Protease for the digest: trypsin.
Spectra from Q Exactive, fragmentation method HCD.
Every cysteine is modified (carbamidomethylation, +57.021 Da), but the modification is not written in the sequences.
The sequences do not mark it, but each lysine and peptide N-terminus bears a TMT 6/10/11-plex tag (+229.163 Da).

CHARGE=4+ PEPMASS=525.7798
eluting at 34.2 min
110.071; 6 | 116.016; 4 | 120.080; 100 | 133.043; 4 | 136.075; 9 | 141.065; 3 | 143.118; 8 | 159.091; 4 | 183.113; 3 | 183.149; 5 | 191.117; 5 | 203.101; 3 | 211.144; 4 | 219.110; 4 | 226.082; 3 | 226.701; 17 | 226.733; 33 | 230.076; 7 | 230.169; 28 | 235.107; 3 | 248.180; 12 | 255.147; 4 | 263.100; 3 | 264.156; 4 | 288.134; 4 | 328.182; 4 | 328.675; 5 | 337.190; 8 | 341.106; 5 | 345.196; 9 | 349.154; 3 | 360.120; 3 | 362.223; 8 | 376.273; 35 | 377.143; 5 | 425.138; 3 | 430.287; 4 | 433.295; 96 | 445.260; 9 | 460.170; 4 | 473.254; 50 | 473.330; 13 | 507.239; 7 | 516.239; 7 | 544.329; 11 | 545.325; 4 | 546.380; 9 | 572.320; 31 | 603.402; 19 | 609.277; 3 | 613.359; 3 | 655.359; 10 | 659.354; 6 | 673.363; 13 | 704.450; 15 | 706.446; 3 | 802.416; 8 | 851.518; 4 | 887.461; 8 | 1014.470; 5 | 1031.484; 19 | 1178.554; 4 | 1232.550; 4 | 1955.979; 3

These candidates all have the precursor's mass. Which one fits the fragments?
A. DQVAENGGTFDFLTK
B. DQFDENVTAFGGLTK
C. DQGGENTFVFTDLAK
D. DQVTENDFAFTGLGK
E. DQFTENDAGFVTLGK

D

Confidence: confident
Annotation:
- immonium F, 120.080
- y2, 433.295
- b2, 473.254
- y1, 376.273
- b3, 572.320
- cleaved tag, 230.169
- b7, 1031.484
- y4, 603.402
- y5, 704.450
- b4, 673.363
- a3, 544.329
- b4-H2O, 655.359
- b1, 345.196
- a2, 445.260
- y3, 546.380
- b5, 802.416
- int(ND), 230.076
- b7-NH3, 1014.470
- int(NDF), 377.143
- int(FA-CO), 191.117
- int(TEND), 460.170
- a3 13C, 545.325
- int(FA), 219.110
- y6, 851.518
- b8, 1178.554
- b9-NH3, 1232.550
- int(DF), 263.100
- int(DF-CO), 235.107